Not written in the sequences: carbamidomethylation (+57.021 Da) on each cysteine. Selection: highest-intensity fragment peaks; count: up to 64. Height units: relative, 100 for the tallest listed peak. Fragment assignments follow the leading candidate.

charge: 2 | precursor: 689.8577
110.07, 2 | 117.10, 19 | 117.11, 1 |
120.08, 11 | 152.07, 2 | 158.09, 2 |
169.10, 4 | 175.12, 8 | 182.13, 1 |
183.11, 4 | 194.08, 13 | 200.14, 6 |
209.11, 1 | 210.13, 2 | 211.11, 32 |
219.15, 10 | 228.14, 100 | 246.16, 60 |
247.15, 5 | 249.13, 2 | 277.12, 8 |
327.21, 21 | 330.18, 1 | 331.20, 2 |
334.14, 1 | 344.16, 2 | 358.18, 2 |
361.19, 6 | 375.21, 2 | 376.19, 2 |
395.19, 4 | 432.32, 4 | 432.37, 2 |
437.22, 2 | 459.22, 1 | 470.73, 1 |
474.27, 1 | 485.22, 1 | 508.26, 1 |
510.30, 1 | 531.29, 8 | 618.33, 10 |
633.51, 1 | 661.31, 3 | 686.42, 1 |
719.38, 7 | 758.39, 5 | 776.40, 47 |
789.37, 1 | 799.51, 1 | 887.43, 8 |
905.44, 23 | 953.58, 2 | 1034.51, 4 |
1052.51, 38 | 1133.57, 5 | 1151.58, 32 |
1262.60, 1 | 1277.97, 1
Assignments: 175.12 = y1 +R; 246.16 = y2 +A; 361.19 = y3 +D; 531.29 = y5 +GI; 618.33 = y6 +S; 719.38 = y7 +T; 776.40 = y8 +G; 1052.51 = y10 +FE; 1151.58 = y11 +V; 228.14 = b2 +VQ; 327.21 = b3 +V; 905.44 = b9; 158.09 = y1-NH3; 344.16 = y3-NH3; 758.39 = y8-H2O; 1034.51 = y10-H2O; 1133.57 = y11-H2O; 210.13 = b2-H2O; 211.11 = b2-NH3; 887.43 = b9-H2O; 200.14 = a2; 219.15 = internal VF-CO; 247.15 = internal VF; 249.13 = internal FE-CO; 277.12 = internal FE; 334.14 = internal FEG; 358.18 = internal VFE-H2O; 375.21 = internal QVF; 376.19 = internal VFE; 120.08 = imm F
Assignment: VQVFEGTSGIDAR
Est. probability: 0.99
Mods: none; Precursor mass error: +8.7 ppm; Matched intensity: 85%; Backbone bonds with an ion: 10 of 12; From protein: V-type proton ATPase subunit B, kidney isoform (ATP6V1B1, P15313); Position in protein: 90-102; Precursor neutral mass: 1377.701 Da; Order taken from the database: V1-Q2, F4-E5

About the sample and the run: Sample organism: Homo sapiens. The fragments were produced by HCD.